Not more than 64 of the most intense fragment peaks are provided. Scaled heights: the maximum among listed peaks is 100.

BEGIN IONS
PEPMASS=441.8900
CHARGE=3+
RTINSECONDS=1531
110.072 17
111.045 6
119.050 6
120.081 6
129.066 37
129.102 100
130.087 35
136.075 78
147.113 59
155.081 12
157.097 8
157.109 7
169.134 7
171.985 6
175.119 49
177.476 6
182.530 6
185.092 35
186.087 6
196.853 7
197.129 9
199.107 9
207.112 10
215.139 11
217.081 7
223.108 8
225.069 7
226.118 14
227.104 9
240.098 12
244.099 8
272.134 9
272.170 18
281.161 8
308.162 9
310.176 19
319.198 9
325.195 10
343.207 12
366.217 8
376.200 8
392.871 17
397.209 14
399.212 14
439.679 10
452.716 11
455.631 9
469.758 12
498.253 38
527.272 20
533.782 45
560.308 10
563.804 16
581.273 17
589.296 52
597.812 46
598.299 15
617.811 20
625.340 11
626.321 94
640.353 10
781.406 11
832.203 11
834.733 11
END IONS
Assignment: AGQERPSVTSYK as its M+1 isotope
Probability: 55%
Alternative assignments: AGQ[Deamidated]ERPSVTSYK [35%]
Protein: Anaphase-promoting complex subunit 7 (ANAPC7, Q9UJX3) | Position in protein: 148-159
Fragment matches (top candidate): [(147.113, "y1"), (310.176, "y2"), (397.209, "y3"), (199.107, "y3^2"), (498.253, "y4"), (781.406, "y7"), (533.782, "y9^2"), (597.812, "y10^2"), (626.321, "y11^2"), (129.066, "b2"), (129.102, "y1-18"), (130.087, "y1-17"), (589.296, "y10-17^2"), (617.811, "y11-17^2"), (240.098, "b3-17"), (157.097, "internal PS-28"), (185.092, "internal PS"), (186.087, "internal GQ"), (136.075, "imm. Y")]

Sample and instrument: The sample was obtained from Homo sapiens. Digestion of the proteins employed trypsin. Fragmentation = HCD.